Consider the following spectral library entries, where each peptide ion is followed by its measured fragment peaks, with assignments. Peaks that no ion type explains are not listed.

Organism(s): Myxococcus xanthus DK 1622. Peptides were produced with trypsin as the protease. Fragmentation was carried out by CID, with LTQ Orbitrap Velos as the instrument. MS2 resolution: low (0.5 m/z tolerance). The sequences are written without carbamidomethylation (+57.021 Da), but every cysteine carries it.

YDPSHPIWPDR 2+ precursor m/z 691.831
- 387.4;10 [y3]
- 460.8;8 [y7^2]
- 553.0;100 [y9^2]
- 572.3;6 [a5]
- 573.3;14 [y4]
- 574.4;5 [y4+i]
- 582.3;9 [b5-H2O]
- 600.3;17 [b5]
- 601.3;5 [b5+i]
- 783.4;62 [y6]
- 784.4;22 [y6+i]
- 810.4;5 [b7]
- 920.6;6 [y7]
- 996.6;7 [b8]
- 1007.5;4 [y8]
- 1208.6;6 [b10]
Estimated probability: 99%

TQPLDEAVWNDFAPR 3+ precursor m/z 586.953
- 230.1;19 [b2]
- 272.1;41 [y2]
- 325.3;25 [y3-H2O]
- 343.3;31 [y3]
- 440.4;18 [b4]
- 453.6;70 [y7^2]
- 472.3;14 [y4-H2O]
- 473.3;19 [y4-NH3]
- 490.2;45 [y4]
- 577.9;33 [b10^2]
- 605.4;25 [y5]
- 719.4;31 [y6]
- 720.6;14 [y6+i]
- 744.3;15 [b13^2]
- 755.4;76 [b7]
- 765.4;29 [y13^2]
- 836.5;17 [b8-H2O]
- 854.5;100 [b8]
- 855.5;34 [b8+i]
- 905.5;42 [y7]
- 906.6;14 [y7+i]
Estimated probability: 99%

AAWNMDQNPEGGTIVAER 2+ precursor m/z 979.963
- 375.1;18 [y3]
- 474.3;18 [y4]
- 688.4;27 [y6]
- 689.5;11 [y6+i]
- 745.4;12 [y7]
- 802.5;26 [y8]
- 803.5;12 [y8+i]
- 816.3;15 [y15^2]
- 908.9;10 [y16^2]
- 914.5;23 [b8-NH3 or y9-NH3]
- 931.3;20 [b8]
- 932.5;10 [b8+i]
- 935.6;62 [y17-H2O^2]
- 944.6;18 [y17^2]
- 1028.6;100 [y10]
- 1029.5;36 [y10+i]
- 1142.7;24 [y11]
- 1385.8;14 [y13]
- 1585.0;13 [b15]
Estimated probability: 99%

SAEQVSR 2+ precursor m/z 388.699
- 131.0;15 [a2]
- 159.0;34 [b2]
- 175.1;22 [y1]
- 262.1;50 [y2]
- 270.1;3 [b3-H2O]
- 288.1;24 [b3]
- 300.6;17 [y5-H2O^2]
- 309.6;38 [y5^2]
- 345.1;14 [y6^2]
- 361.2;35 [y3]
- 362.4;7 [y3+i]
- 379.8;65 [p-H2O^2]
- 416.2;11 [b4]
- 489.3;53 [y4]
- 490.4;11 [y4+i]
- 498.2;7 [b5-NH3]
- 515.3;22 [b5]
- 516.3;7 [b5+i]
- 600.3;4 [y5-H2O]
- 602.3;8 [b6]
- 603.3;3 [b6+i]
- 618.3;100 [y5]
- 619.4;19 [y5+i]
Estimated probability: 99%